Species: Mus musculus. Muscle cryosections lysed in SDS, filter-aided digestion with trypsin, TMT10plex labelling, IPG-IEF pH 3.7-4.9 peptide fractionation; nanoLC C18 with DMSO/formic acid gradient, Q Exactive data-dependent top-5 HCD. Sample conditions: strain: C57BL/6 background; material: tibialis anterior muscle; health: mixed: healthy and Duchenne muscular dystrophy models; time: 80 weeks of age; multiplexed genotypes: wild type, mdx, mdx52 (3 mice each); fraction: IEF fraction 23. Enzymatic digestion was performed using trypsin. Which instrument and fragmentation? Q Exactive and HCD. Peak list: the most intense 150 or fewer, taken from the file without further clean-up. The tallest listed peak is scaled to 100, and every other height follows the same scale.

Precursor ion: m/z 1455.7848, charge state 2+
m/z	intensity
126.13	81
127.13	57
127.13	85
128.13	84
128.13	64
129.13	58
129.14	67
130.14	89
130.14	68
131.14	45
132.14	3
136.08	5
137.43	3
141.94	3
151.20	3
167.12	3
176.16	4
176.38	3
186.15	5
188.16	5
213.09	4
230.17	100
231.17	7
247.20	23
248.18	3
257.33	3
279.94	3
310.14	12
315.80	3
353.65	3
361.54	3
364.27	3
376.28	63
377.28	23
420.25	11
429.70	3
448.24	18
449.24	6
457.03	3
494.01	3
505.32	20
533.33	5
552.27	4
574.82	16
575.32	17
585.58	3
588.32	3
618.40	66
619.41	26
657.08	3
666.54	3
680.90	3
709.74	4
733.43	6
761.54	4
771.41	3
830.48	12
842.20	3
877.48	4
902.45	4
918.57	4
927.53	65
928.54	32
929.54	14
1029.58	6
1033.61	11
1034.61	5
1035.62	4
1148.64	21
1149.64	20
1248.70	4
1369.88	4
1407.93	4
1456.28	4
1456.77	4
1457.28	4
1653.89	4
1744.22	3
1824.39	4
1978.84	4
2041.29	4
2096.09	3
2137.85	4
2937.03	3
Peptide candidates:
#1 [TMT6plex]-W[Dioxidation]LK[TMT6plex]DDVLYETETPPDLEK[TMT6plex]: 0.90
Mods: a TMT 6/10/11-plex tag on the N-terminus, dioxidation on W1, a TMT 6/10/11-plex tag on K3 and a TMT 6/10/11-plex tag on K18
Error: +1.1 ppm
Bonds covered: 11 of 17
Measured neutral mass: 2909.555 Da
Order not fixed by the main ion series: L2-K3, V6-T10, E11-T12
Annotated peaks: 230.17 whole tag, 130.14 reporter ion, 127.13 reporter ion, 128.13 reporter ion, 126.13 reporter ion, 130.14 reporter ion, 129.14 reporter ion, 618.40 y3, 927.53 y6, 128.13 reporter ion, 376.28 y1, 129.13 reporter ion, 127.13 reporter ion, 131.14 reporter ion, 928.54 y6 isotope, 619.41 y3 isotope, 377.28 y1 isotope, 1148.64 b5, 505.32 y2, 1149.64 b5 isotope, 448.24 b1, 929.54 y6 2nd isotope, 830.48 y5, 310.14 int. PPD, 1033.61 b4, 420.25 a1, 231.17 whole tag isotope, 733.43 y4, 449.24 b1 isotope, 1034.61 b4 isotope, 136.08 imm. Y, 533.33 a2, 877.48 b10^2+, 552.27 int. PPDLE, 1035.62 b4 2nd isotope, 213.09 int. PD, 918.57 b3, 588.32 int. K[TMT6plex]DD, 132.14 reporter ion isotope